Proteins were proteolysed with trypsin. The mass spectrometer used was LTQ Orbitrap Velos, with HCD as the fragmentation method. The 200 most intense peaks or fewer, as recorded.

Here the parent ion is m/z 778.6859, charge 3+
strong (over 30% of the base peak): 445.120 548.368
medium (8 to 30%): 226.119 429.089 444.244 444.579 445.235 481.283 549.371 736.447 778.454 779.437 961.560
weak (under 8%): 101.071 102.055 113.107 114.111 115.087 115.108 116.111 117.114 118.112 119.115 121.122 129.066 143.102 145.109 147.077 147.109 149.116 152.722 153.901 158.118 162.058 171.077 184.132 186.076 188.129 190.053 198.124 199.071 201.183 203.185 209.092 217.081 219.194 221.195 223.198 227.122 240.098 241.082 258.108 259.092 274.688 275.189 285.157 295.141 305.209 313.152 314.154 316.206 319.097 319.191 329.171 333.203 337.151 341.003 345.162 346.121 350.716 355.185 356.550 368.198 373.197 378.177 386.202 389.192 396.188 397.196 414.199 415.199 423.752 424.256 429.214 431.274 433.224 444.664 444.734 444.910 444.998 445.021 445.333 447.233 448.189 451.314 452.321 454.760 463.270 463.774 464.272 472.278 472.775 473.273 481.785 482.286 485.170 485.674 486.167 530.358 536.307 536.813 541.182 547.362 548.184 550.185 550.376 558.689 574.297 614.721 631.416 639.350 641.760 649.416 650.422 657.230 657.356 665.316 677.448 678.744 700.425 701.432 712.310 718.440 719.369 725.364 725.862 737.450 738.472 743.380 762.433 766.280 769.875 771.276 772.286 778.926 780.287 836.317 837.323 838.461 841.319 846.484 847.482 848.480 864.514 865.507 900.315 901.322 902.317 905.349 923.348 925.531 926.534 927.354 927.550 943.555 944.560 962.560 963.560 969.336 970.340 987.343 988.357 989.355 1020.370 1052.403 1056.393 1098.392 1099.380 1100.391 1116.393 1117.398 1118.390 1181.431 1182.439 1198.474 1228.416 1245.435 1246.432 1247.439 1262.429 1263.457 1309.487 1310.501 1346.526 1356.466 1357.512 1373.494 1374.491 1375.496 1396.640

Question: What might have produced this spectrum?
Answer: [+42.0106]-M[+15.9949]ENSHNESEEQPQSTPK[+304.2054]
Chance of being right: 99%

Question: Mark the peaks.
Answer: 101.071 Imm-Q; 102.055 Imm-E; 113.107 reporter; 114.111 reporter; 115.108 reporter; 116.111 reporter; 117.114 reporter; 118.112 reporter; 119.115 reporter; 121.122 reporter; 162.058 a1; 190.053 b1; 274.688 y2++; 275.189 y2++ isotope; 295.141 internal PQS-H2O; 305.209 tag ion; 313.152 internal PQS; 314.154 internal PQS isotope; 316.206 y3-H2O++; 319.097 b2; 346.121 internal ESE; 414.199 internal PQST; 415.199 internal PQST isotope; 423.752 y5-H2O++; 424.256 y5-H2O++ isotope; 451.314 y1; 452.321 y1 isotope; 472.278 y6-H2O++; 472.775 y6-H2O++ isotope; 473.273 y6-H2O++ 2nd isotope; 481.283 y6++; 481.785 y6++ isotope; 482.286 y6++ 2nd isotope; 485.170 b8-H2O++; 485.674 b8-H2O++ isotope; 530.358 y2-H2O; 536.307 y7-H2O++; 536.813 y7-H2O++ isotope; 548.368 y2; 549.371 y2 isotope; 550.185 b9-NH3++; 550.376 y2 2nd isotope; 558.689 b9++; 631.416 y3-H2O; 649.416 y3; 650.422 y3 isotope; 657.230 b5; 678.744 b11-NH3++; 718.440 y4-H2O; 736.447 y4; 737.450 y4 isotope; 771.276 b6; 772.286 b6 isotope; 836.317 b7-CH4SO; 837.323 b7-CH4SO isotope; 846.484 y5-H2O; 847.482 y5-NH3; 848.480 y5-NH3 isotope; 864.514 y5; 865.507 y5 isotope; 900.315 b7; 901.322 b7 isotope; 902.317 b7 2nd isotope; 923.348 b8-CH4SO; 943.555 y6-H2O; 944.560 y6-H2O isotope; 961.560 y6; 962.560 y6 isotope; 963.560 y6 2nd isotope; 969.336 b8-H2O; 970.340 b8-H2O isotope; 987.343 b8; 988.357 b8 isotope; 989.355 b8 2nd isotope; 1052.403 b9-CH4SO; 1098.392 b9-H2O; 1099.380 b9-NH3; 1100.391 b9-NH3 isotope; 1116.393 b9; 1117.398 b9 isotope; 1118.390 b9 2nd isotope; 1181.431 b10-CH4SO; 1182.439 b10-CH4SO isotope; 1228.416 b10-NH3; 1245.435 b10; 1246.432 b10 isotope; 1247.439 b10 2nd isotope; 1309.487 b11-CH4SO; 1310.501 b11-CH4SO isotope; 1356.466 b11-NH3; 1373.494 b11; 1374.491 b11 isotope; 1375.496 b11 2nd isotope

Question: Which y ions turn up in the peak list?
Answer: y1, y2, y3, y4, y5 and y6.

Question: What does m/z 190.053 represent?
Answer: The ion at m/z 190.053 is b1, corresponding to the first residue (M), charge 1+.

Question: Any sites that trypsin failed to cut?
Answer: No missed cleavages.

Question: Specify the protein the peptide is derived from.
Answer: Transcription elongation factor A protein-like 1 (Tceal1, Q5PPP3, Rattus norvegicus), residues 1 to 17.